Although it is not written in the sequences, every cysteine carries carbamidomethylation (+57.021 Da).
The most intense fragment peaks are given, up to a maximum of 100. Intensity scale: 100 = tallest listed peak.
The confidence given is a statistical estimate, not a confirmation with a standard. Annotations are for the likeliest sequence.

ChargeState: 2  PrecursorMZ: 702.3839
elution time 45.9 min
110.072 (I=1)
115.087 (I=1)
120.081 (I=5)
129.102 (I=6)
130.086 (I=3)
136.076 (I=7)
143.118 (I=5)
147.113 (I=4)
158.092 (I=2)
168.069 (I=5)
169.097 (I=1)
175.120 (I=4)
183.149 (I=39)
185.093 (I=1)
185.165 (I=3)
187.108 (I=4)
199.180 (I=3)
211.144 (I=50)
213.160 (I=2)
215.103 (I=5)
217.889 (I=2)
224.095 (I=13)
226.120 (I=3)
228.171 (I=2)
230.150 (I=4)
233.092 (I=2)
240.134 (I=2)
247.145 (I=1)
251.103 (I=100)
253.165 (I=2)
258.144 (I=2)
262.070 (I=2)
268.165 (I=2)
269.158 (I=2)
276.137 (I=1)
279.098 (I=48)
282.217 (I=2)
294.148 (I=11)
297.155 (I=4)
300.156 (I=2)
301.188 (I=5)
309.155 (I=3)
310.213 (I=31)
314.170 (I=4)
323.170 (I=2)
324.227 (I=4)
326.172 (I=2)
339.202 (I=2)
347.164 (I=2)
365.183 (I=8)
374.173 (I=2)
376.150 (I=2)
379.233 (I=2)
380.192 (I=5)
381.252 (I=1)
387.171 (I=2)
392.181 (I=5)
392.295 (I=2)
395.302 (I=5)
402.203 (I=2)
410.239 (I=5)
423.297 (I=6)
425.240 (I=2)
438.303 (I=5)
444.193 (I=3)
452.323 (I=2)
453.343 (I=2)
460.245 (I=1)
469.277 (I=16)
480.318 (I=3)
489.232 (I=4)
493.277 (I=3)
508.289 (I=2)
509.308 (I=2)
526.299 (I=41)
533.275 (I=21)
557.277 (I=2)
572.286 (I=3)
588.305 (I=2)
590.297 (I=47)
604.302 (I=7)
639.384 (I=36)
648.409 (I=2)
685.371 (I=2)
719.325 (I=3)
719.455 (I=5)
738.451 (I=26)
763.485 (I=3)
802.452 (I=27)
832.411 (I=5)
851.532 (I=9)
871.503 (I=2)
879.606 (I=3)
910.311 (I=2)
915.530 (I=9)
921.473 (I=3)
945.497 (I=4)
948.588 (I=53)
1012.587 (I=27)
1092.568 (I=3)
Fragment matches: 147.113: y1; 294.148: y2; 365.183: y3; 533.275: y5; 590.297: y6; 802.452: y8; 915.530: y9; 1012.587: y10; 279.098: b2; 392.181: b3; 489.232: b4; 871.503: b8; 129.102: y1-18; 130.086: y1-17; 230.150: y2-64; 276.137: y2-18; 301.188: y3-64; 469.277: y5-64; 526.299: y6-64; 639.384: y7-64; 738.451: y8-64; 851.532: y9-64; 948.588: y10-64; 374.173: b3-18; 251.103: a2; 226.120: internal GPA; 240.134: internal PAA; 268.165: internal LGP; 297.155: internal GPAA; 310.213: internal PLV; 324.227: internal LPL; 339.202: internal LGPA; 387.171: internal PAAM[Oxidation]; 423.297: internal LPLV; 480.318: internal PLVLG; 136.076: immonium Y
Best hit: DYLPLVLGPAAM[Oxidation]K (0.99)
Modifications: oxidation on M12
Elemental formula: C65H106N14O18S
Theoretical neutral mass: 1402.7530 Da
Error: +0.2 ppm
Cleavages seen: 9 of 12
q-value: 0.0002
Protein: Myeloperoxidase (Mpo, P11247)
Order not shown by the fragments: D1-Y2, V6-L7, P9-A10
Another precursor seems to contribute: DVVFLIDGSEGVR [z=2] - 175.120: y1; 215.103: b2; 314.170: b3; 604.302: y6; 832.411: y8; 945.497: y9; 1092.568: y10

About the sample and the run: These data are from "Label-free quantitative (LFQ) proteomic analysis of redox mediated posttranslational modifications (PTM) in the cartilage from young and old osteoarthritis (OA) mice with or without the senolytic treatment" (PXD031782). Source organism: Mus musculus. The sample: strain: C57BL/6; material: knee joint cartilage; health: osteoarthritis (anterior cruciate ligament transection). The proteins had been digested by trypsin. Spectrometer: Q Exactive HF.